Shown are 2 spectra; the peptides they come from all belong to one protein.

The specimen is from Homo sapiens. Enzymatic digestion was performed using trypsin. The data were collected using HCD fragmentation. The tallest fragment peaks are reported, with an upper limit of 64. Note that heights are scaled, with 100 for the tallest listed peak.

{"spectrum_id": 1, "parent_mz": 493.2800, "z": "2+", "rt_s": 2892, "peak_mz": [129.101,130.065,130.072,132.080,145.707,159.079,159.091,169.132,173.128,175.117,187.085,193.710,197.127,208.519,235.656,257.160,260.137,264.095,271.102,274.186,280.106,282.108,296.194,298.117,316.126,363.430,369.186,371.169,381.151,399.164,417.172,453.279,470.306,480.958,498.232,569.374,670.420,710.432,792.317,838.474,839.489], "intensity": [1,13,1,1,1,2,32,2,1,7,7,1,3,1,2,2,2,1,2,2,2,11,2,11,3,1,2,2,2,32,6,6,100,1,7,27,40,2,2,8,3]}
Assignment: [+42.0106]-SWTVPVVR 0.90
Interpreted peaks:
* 470.306 = y4
* 670.420 = y6
* 159.091 = imm. W
* 399.164 = b3-H2O
* 569.374 = y5
* 298.117 = b2-H2O
* 838.474 = y7-H2O
* 175.117 = y1
* 498.232 = b4-H2O
* 453.279 = y4-NH3
* 417.172 = b3
* 316.126 = b2
* 197.127 = int VP
* 235.656 = y4++
* 274.186 = y2
* 257.160 = y2-NH3
* 169.132 = int VP-CO
* 296.194 = int VPV

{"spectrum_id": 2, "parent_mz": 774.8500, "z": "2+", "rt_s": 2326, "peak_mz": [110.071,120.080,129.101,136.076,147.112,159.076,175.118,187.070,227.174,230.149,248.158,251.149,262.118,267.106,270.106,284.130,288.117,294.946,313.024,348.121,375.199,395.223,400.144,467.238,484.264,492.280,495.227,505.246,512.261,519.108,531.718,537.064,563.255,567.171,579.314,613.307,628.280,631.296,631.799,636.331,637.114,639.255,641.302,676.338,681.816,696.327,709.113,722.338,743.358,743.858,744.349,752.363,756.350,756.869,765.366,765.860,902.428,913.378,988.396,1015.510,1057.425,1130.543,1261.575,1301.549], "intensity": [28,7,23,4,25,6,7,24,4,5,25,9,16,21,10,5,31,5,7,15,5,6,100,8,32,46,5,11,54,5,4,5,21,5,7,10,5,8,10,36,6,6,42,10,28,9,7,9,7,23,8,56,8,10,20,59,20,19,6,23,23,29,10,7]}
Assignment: GETMDLQ[+0.9840]HGSPFTK 0.98
Interpreted peaks:
* 765.860 = p-H2O++
* 492.280 = y4
* 636.331 = y6
* 288.117 = b3
* 1130.543 = y10
* 681.816 = y12++
* 110.071 = imm. H
* 248.158 = y2
* 147.112 = y1
* 187.070 = b2
* 129.101 = y1-H2O
* 1057.425 = b10
* 1015.510 = y9
* 267.106 = int Q[+0.9840]H
* 902.428 = y8
* 913.378 = b8
* 348.121 = int TMD
* 631.799 = y11++ M+1
* 1261.575 = y11
* 270.106 = b3-H2O
* 631.296 = y11++
* 756.350 = y7-NH3
* 579.314 = y5
* 1301.549 = b12
* 120.080 = imm. F
* 159.076 = a2
* 395.223 = y3
* 230.149 = y2-H2O

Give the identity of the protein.
L-lactate dehydrogenase A-like 6B (LDHAL6B, Q9BYZ2).

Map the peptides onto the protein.
SWTVPVVR (2-9), GETMDLQHGSPFTK (109-122).

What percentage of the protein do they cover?
Residues covered: 22; residues in the protein: 381; coverage: 6%.